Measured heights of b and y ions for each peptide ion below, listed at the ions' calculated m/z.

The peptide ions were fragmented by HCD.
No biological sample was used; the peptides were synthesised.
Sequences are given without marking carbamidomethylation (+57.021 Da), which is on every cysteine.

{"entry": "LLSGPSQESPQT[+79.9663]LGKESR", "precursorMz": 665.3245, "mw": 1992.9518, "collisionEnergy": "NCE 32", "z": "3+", "mz": [175.119,227.175,262.151,345.201,391.194,548.263,576.310,591.779,689.394,812.372,840.883,884.399,1095.519], "intensity": [19,84,38,16,37,42,100,30,36,35,24,71,38], "ann": ["y1","b2","y2","y6++","y3","y9++","y5","y10++","y6","y14++","y15++","y16++","y9"]}

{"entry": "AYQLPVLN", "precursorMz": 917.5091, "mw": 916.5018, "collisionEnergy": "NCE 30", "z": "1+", "mz": [235.108,246.145,363.166,442.266,476.250,555.350,672.372,785.456], "intensity": [25,26,89,100,20,17,13,9], "ann": ["b2","y2","b3","y4","b4","y5","b6","b7"]}

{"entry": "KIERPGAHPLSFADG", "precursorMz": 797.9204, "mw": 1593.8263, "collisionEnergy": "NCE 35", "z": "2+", "mz": [191.066,242.186,262.103,371.229,409.172,445.254,493.780,496.204,527.330,550.322,593.838,667.372,681.404,702.891,706.341,752.441,760.404,843.400,889.500,986.553,1068.511,1099.637,1224.612,1353.655], "intensity": [7,2,11,3,3,81,39,5,22,35,29,11,3,14,20,18,13,2,100,1,3,5,1,2], "ann": ["y2","b2","y3","b3","y4","b8++","b9++","y5","b4","b10++","b11++","b12++","b6","b13++","y7","b7","b14++","y8","b8","b9","y11","b10","y12","y13"]}